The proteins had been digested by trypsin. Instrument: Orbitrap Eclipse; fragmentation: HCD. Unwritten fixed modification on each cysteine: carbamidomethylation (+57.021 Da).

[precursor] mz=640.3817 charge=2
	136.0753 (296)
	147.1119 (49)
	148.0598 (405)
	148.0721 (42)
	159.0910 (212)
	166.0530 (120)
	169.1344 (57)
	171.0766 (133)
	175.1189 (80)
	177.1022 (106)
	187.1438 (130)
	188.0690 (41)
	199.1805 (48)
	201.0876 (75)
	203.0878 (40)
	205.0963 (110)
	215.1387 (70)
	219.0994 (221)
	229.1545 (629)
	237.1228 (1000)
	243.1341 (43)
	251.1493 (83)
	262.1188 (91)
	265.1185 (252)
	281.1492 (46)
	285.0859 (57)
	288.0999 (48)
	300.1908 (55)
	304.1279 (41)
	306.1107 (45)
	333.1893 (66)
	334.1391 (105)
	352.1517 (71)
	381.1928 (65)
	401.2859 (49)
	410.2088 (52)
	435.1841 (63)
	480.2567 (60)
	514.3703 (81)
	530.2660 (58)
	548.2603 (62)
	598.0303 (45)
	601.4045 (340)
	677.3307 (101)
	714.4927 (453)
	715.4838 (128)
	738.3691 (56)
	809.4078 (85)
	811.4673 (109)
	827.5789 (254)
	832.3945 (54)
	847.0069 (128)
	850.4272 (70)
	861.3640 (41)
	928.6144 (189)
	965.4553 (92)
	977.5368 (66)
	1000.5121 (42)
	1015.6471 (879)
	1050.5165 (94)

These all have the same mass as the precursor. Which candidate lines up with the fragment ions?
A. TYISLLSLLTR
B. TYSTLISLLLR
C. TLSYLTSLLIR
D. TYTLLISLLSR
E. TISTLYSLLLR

Option B.

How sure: almost certain, 99%
Fragment assignments: 136.0753 = imm Y; 175.1189 = y1; 187.1438 = int(TL-CO); 215.1387 = int(TL); 237.1228 = a2; 265.1185 = b2; 334.1391 = b3-H2O; 352.1517 = b3; 401.2859 = y3; 435.1841 = b4-H2O; 514.3703 = y4; 601.4045 = y5; 714.4927 = y6; 827.5789 = y7; 928.6144 = y8; 1015.6471 = y9